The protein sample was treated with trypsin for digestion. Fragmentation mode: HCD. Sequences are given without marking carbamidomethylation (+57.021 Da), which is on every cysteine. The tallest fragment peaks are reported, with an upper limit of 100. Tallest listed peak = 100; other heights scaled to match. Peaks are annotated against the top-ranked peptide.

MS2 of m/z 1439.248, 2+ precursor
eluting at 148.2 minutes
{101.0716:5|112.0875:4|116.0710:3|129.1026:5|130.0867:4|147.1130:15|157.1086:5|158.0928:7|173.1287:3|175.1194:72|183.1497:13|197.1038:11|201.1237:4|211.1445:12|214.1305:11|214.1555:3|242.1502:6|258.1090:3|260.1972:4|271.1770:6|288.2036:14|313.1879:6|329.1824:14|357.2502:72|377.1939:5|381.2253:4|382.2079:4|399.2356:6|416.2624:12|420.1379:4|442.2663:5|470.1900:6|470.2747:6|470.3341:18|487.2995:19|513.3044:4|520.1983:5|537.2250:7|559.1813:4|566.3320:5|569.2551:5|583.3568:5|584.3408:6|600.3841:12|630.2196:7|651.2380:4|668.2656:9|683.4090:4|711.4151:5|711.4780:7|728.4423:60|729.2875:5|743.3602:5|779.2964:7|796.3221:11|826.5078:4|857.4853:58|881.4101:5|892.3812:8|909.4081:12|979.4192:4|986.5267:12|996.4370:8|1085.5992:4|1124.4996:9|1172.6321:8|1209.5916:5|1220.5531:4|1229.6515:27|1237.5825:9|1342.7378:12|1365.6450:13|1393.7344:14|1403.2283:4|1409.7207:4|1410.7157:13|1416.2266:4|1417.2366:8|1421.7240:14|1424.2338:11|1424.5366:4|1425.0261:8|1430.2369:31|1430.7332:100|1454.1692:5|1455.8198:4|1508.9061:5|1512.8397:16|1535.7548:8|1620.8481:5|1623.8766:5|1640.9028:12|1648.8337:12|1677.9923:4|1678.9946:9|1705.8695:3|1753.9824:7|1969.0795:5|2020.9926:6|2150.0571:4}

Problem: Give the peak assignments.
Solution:
175.12  y1 +R
288.20  y2 +L
416.26  y3 +Q
487.30  y4 +A
600.38  y5 +L
728.44  y6 +Q
857.49  y7 +E
986.53  y8 +E
1085.60  y9 +V
1172.63  y10 +S
1229.65  y11 +G
1342.74  y12 +I
1455.82  y13 +L
1512.84  y14 +G
1640.90  y15 +Q
1753.98  y16 +I
1969.08  y18 +SQ
214.13  b2 +GR
377.19  b3 +Y
537.23  b4 +C
668.27  b5 +M
796.32  b6 +Q
909.41  b7 +L
996.44  b8 +S
1124.50  b9 +Q
1237.58  b10 +I
1365.65  b11 +Q
1535.75  b13 +GL
1648.83  b14 +I
1705.87  b15 +G
2020.99  b18 +SVE
2150.06  b19 +E
157.11  y1-H2O
158.09  y1-NH3
271.18  y2-NH3
399.24  y3-NH3
470.27  y4-NH3
583.36  y5-NH3
711.42  y6-NH3
1623.88  y15-NH3
197.10  b2-NH3
520.20  b4-NH3
651.24  b5-NH3
779.30  b6-NH3
892.38  b7-NH3
979.42  b8-NH3
1220.55  b10-NH3
881.41  a7
1209.59  a10
1620.85  a14
1430.24  parent-H2O++
1430.73  parent-NH3++
173.13  LS-CO internal
201.12  LS internal
214.16  QL-CO internal
242.15  QL internal
258.11  EQ internal
313.19  QLA internal
329.18  QLS internal
420.14  CMQ internal
442.27  LSQI internal
101.07  Q immonium
112.09  R-NH3 immonium

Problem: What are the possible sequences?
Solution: GRYCMQLSQIQGLIGSVEEQLAQLR
Confidence: 0.99

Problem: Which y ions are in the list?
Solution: y1, y2, y3, y4, y5, y6, y7, y8, y9, y10, y11, y12, y13, y14, y15, y16 and y18.

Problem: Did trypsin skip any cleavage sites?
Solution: 1 in total, after R2.

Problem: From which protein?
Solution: Keratin, type I cytoskeletal 16 (KRT16, P08779), residues 366 to 390.